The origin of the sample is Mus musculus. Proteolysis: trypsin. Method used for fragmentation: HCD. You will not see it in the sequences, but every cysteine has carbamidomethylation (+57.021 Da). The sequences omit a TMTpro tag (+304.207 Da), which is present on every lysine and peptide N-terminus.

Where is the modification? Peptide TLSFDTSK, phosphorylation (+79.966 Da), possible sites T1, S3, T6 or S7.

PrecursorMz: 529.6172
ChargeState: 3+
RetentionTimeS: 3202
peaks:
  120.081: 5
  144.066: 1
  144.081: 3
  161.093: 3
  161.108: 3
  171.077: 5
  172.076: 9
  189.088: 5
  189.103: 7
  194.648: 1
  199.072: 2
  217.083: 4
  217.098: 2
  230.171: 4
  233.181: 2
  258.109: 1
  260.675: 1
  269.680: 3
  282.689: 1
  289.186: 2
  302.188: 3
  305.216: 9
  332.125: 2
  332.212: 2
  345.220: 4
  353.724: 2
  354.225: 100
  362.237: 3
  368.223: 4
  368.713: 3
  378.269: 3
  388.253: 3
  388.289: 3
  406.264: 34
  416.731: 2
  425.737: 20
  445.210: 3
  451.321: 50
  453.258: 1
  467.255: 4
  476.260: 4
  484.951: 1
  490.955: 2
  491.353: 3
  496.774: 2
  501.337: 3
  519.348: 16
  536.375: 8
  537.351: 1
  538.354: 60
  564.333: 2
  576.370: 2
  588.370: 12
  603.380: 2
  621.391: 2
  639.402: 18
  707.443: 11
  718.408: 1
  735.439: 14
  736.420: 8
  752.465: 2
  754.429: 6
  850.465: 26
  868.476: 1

Modification at S3 explains b1 at 406.264 and b2 at 519.348; modification at T1 does not. For y3 at 639.402 and y4 at 754.429, S3 gives a match and placement on T6 gives none. For y2 at 538.354, y3 at 639.402 and y4 at 754.429, S3 gives a match and placement on S7 gives none. Result: site S3, TLS(ph)FDTSK.

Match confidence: high, 99%
What each peak is:
imm F 120.081
TS-CO internal 161.093
TS-H2O internal 171.077
TS internal 189.088
DT-H2O internal 199.072
DT internal 217.083
y2-H2O²⁺ 260.675
y2²⁺ 269.680
tag ion 305.216
y4-H2O²⁺ 368.713
a1 378.269
b1 406.264
y1 451.321
a2 491.353
b2-H2O 501.337
b2 519.348
y2 538.354
b3-H3PO4 588.370
y3-H2O 621.391
y3 639.402
b4-H3PO4 735.439
y4-H2O 736.420
y4 754.429
b5-H3PO4 850.465